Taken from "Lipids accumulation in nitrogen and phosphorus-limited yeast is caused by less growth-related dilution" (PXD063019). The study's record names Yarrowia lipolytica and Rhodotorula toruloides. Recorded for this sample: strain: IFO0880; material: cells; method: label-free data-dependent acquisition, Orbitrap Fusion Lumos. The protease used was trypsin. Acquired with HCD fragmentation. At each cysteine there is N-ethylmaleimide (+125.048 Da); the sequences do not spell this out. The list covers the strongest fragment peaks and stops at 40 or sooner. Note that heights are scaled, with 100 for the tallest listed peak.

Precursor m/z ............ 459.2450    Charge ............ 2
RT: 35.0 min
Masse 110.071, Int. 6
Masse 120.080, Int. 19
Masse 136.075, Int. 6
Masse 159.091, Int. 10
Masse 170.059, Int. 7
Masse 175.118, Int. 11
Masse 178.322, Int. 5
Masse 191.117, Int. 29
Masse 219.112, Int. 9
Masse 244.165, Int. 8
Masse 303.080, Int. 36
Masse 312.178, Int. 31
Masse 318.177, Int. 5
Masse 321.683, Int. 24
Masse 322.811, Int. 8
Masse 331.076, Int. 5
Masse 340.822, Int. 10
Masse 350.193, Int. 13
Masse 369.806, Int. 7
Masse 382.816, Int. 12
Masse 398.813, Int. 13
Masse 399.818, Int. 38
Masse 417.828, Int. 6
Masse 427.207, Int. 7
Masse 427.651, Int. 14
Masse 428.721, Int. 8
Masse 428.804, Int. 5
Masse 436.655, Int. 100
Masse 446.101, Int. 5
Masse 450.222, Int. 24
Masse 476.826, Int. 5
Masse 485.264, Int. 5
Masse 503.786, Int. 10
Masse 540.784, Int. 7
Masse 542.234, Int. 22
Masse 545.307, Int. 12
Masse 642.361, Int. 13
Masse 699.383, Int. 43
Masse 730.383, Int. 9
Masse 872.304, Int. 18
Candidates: {"AFGPGGIGGGK": "medium"}
Fragment annotation: 120.080 [immonium F] | 191.117 [a(2)] | 219.112 [b(2)] | 318.177 [y(4)] | 321.683 [y(8)^2] | 350.193 [y(9)^2] | 545.307 [y(7)] | 642.361 [y(8)] | 699.383 [y(9)]